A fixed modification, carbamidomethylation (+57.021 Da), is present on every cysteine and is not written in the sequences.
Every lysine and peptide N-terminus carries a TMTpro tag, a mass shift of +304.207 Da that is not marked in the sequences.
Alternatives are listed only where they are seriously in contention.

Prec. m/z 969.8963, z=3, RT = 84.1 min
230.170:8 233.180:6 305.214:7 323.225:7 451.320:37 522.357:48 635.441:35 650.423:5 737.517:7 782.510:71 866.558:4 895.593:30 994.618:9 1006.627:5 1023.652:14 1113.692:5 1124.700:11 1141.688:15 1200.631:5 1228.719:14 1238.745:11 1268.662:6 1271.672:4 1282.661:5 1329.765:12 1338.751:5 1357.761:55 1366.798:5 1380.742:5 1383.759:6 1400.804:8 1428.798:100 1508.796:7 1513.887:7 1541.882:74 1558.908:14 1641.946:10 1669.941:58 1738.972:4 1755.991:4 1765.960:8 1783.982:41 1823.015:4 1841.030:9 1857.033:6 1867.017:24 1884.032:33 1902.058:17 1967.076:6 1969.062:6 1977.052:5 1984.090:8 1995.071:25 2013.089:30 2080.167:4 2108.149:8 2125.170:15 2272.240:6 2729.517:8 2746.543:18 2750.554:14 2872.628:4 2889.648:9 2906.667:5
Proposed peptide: KEQFSEALQNTQIFLAK
Confidence: secure
Mods: only the fixed ones
Chemical formula: C114[13C]21H218N26[15N]6O37
Matched intensity: 75%
Bond coverage: 16 of 16
Order taken from the database: none
Fragment assignments: y1 (451.320), y2 (522.357), y3 (635.441), y4 (782.510), y5 (895.593), y6 (1023.652), y7 (1124.700), y8 (1238.745), y9 (1366.798), b1 (737.517), b2 (866.558), b3 (994.618), b4 (1141.688), b5 (1228.719), b6 (1357.761), b7 (1428.798), b8 (1541.882), b9 (1669.941), b10 (1783.982), b12 (2013.089), y6-NH3 (1006.627), b10-H2O (1765.960), b11-H2O (1867.017), b12-H2O (1995.071), b13-H2O (2108.149), a4 (1113.692), a6 (1329.765), a7 (1400.804), a8 (1513.887), a9 (1641.946), a10 (1755.991), tag ion (305.214)

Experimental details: organism=Rattus norvegicus. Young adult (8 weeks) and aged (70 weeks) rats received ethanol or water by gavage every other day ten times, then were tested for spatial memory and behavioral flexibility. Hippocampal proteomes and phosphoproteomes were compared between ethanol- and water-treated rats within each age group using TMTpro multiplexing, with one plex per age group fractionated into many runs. Experimental condition: material: hippocampus; time: aged (70 weeks old at start); tmt mix: ethanol gavage and water gavage rats; fraction: 5. The proteins were cleaved with trypsin. Acquisition instrument: Q Exactive HF.